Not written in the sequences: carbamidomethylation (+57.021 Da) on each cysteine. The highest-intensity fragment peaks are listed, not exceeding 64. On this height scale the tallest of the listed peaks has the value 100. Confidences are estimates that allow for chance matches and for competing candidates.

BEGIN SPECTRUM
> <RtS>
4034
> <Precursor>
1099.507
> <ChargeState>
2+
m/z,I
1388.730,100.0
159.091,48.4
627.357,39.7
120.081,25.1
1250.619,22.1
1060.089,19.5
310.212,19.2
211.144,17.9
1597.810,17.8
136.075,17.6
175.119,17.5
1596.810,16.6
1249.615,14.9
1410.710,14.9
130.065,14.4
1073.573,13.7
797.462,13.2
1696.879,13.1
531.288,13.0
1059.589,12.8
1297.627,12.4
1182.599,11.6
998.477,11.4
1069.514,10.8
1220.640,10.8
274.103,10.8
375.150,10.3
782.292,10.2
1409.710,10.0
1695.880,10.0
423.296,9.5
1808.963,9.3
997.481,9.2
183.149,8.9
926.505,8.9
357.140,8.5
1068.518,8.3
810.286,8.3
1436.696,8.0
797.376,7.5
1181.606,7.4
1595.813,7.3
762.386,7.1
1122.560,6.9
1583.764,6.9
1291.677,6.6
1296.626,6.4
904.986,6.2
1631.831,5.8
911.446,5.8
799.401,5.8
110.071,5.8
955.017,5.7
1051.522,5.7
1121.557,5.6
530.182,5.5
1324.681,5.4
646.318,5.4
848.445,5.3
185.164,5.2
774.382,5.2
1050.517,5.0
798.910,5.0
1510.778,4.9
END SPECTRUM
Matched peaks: 1388.730 (y13) | 159.091 (imm W) | 627.357 (y6) | 120.081 (imm F) | 175.119 (y1) | 1073.573 (y10) | 797.462 (y8) | 1220.640 (y11) | 782.292 (a7) | 926.505 (y9) | 810.286 (b7) | 1291.677 (y12) | 1631.831 (y15)
Best candidate: FDSGCGWPAFFEGLPGAINR - high
Modified residues: only the fixed ones; Chemical formula: C101H140N26O28S; Calculated mass: 2197.0051 Da; Share of listed intensity explained: 38%; Bond coverage: 9 of 19; Neutral mass: 2196.999 Da; Order not shown by the fragments: F1-C5, G6-W7, G13-L14, P15-N19
Another precursor seems to contribute: TGDTIATHPGVAQWFYNDGNQPLVIVSVLDLASHQNQLDR (4+), giving 274.103 (b3) | 375.150 (b4) | 531.288 (y4) | 797.376 (b8) | 997.481 (y8) | 1050.517 (b11) | 1068.518 (y9) | 1121.557 (b12) | 1181.606 (y10) | 1249.615 (b13) | 1296.626 (y11) | 1409.710 (y12) | 1595.813 (y14)

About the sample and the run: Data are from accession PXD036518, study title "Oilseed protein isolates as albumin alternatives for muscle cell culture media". Experimental condition: organism: Brassica napus; material: rapeseed protein isolate; extract: alkaline extraction, acid precipitation, soluble at pH 7.2, ultrafiltration 3 kDa. Protease used: trypsin. Which instrument and fragmentation? Orbitrap Exploris 480 and HCD.